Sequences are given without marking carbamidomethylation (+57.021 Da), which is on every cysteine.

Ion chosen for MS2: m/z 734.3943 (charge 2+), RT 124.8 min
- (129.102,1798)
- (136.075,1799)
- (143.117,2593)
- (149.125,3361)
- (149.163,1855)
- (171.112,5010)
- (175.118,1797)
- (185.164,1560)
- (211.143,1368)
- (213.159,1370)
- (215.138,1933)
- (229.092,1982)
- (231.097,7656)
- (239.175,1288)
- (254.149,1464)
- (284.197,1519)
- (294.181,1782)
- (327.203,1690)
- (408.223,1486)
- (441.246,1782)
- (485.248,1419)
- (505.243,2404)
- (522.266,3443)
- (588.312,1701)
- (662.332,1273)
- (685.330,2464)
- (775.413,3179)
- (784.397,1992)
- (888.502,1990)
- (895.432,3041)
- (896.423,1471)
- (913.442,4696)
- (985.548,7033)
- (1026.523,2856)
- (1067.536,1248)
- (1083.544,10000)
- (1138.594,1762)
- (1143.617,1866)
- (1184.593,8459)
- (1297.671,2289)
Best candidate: VALTGLT(+27.99)VAEYFR
Est. probability: 0.90
PTMs: formylation on T7 | Mass error: -2.0 ppm | Explained intensity: 47% | Bonds covered: 9 of 12 | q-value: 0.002 | From protein: ATP synthase F(1) complex subunit beta, mitochondrial (ATP5F1B, P06576) | Observed mass: 1466.774 Da | Order not fixed by the main ion series: V1-A2, A9-E10, Y11-F12
Peak annotations: 175.118 [y1] | 485.248 [y3] | 685.330 [y5] | 784.397 [y6] | 913.442 [y7] | 1026.523 [y8] | 1083.544 [y9] | 1184.593 [y10] | 1297.671 [y11] | 171.112 [b2] | 284.197 [b3] | 895.432 [y7-H2O] | 143.117 [a2] | 215.138 [int LT] | 136.075 [Imm-Y]

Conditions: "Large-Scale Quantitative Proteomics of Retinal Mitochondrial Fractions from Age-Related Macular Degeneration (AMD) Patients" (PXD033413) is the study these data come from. Sample origin: Homo sapiens. Experimental condition: material: retinal pigment epithelium, organelle-enriched fraction; clinical group: early AMD (Minnesota Grading System stage 2). The digest was prepared with trypsin. Measurements were performed with Orbitrap Fusion Lumos as the instrument.